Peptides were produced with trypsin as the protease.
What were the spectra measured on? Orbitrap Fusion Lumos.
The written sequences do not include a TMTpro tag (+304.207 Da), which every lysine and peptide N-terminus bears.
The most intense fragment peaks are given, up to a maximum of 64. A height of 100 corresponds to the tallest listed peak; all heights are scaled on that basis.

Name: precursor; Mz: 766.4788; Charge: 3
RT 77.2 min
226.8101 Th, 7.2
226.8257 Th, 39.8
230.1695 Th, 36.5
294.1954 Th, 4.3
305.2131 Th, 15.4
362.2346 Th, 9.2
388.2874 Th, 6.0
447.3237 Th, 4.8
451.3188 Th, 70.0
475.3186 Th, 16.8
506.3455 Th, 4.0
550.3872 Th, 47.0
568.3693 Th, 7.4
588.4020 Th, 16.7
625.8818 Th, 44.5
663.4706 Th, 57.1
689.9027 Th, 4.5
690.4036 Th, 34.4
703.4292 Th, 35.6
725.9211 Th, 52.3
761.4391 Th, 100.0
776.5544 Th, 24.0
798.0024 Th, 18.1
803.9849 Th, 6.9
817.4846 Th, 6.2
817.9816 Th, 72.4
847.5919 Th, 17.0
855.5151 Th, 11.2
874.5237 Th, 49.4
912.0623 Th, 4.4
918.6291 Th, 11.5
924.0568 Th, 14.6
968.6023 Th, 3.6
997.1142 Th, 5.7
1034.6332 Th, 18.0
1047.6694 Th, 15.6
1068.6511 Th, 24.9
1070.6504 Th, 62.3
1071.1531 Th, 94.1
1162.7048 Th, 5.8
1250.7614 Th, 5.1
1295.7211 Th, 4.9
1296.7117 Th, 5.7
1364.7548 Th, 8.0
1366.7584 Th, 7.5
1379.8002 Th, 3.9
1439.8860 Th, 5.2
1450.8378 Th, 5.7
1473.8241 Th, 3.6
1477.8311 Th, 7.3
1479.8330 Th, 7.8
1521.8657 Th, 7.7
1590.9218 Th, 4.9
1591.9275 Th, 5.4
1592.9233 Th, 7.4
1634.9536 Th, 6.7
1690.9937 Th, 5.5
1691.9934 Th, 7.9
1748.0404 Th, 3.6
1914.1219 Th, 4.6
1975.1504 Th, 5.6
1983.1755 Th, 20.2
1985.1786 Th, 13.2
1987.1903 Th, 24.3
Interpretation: GLIDKDEAAILVK
Certainty: confident
Chemical formula: C86[13C]21H184N18[15N]6O29 | Calculated monoisotopic mass: 2296.4188 Da | Precursor mass error: -1.8 ppm | Share of listed intensity explained: 63% | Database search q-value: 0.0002 | Neutral mass: 2296.415 Da
Identified fragments: [(451.3188, "y1"), (550.3872, "y2"), (663.4706, "y3"), (776.5544, "y4"), (847.5919, "y5"), (918.6291, "y6"), (1047.6694, "y7"), (1162.7048, "y8"), (798.0024, "y9^2"), (855.5151, "y10^2"), (912.0623, "y11^2"), (968.6023, "y12^2"), (362.2346, "b1"), (475.3186, "b2"), (588.4020, "b3"), (703.4292, "b4"), (568.3693, "b5^2"), (1250.7614, "b6"), (625.8818, "b6^2"), (1379.8002, "b7"), (690.4036, "b7^2"), (1450.8378, "b8"), (725.9211, "b8^2"), (1521.8657, "b9"), (761.4391, "b9^2"), (1634.9536, "b10"), (817.9816, "b10^2"), (1748.0404, "b11"), (874.5237, "b11^2"), (924.0568, "b12^2"), (447.3237, "a2"), (305.2131, "intact tag")]